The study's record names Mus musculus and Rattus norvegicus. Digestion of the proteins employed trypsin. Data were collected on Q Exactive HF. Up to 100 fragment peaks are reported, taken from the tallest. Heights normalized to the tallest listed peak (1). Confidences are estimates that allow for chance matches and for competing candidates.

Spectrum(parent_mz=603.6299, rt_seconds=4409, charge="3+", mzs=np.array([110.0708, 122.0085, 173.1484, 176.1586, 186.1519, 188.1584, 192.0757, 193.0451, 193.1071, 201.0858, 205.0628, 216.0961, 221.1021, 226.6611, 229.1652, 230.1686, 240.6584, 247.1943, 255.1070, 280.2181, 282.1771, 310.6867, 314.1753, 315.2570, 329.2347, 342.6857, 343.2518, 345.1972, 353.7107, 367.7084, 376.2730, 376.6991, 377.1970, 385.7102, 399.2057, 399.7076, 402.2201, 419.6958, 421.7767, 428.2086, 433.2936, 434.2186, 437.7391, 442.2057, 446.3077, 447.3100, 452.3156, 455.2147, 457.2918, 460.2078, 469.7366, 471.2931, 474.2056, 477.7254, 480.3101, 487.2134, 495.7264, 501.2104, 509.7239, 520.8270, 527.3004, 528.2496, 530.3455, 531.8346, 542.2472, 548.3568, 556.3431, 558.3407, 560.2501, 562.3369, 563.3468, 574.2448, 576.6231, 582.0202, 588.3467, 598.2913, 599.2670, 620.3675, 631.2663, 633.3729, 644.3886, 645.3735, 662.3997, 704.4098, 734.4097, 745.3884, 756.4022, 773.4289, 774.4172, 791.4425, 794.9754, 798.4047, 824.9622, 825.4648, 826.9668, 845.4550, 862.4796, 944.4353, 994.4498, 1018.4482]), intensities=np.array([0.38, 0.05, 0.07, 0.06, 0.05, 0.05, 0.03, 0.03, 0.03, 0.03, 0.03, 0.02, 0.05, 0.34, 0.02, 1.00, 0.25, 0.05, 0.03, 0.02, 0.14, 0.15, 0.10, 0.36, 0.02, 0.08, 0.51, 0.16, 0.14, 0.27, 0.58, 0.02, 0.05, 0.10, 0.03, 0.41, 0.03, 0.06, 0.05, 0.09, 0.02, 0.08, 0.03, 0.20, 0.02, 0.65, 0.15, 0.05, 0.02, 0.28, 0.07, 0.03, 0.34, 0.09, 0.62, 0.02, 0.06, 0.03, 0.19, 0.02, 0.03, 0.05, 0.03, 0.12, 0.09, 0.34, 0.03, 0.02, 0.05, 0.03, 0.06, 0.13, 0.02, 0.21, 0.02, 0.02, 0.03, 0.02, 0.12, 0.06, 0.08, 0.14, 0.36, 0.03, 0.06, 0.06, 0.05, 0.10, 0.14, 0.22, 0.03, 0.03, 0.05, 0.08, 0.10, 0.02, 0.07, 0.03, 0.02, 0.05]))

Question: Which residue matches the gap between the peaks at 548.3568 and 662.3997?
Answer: The two peaks differ by 114.0429; this matches asparagine (N), residue mass 114.0429.

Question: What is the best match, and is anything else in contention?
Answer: (+229.16)-IHM(+15.99)GNC(+45.99)AENTAK(+229.16)
Confidence: 0.99

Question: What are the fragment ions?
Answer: 376.2730 y1 | 447.3100 y2 | 548.3568 y3 | 662.3997 y4 | 791.4425 y5 | 862.4796 y6 | 343.2518 b1 | 480.3101 b2 | 240.6584 b2(2+) | 314.1753 b3(2+) | 342.6857 b4(2+) | 798.4047 b5 | 399.7076 b5(2+) | 474.2056 b6(2+) | 1018.4482 b7 | 509.7239 b7(2+) | 574.2448 b8(2+) | 631.2663 b9(2+) | 530.3455 y3-H2O | 644.3886 y4-H2O | 645.3735 y4-NH3 | 773.4289 y5-H2O | 774.4172 y5-NH3 | 845.4550 y6-NH3 | 994.4498 y7-NH3 | 563.3468 b3-CH4SO | 620.3675 b4-CH4SO | 734.4097 b5-CH4SO | 501.2104 b7-NH3(2+) | 315.2570 a1 | 452.3156 a2 | 201.0858 internal AE | 205.0628 internal M(+15.99)G | 216.0961 internal NT | 110.0708 Imm-H | 230.1686 whole tag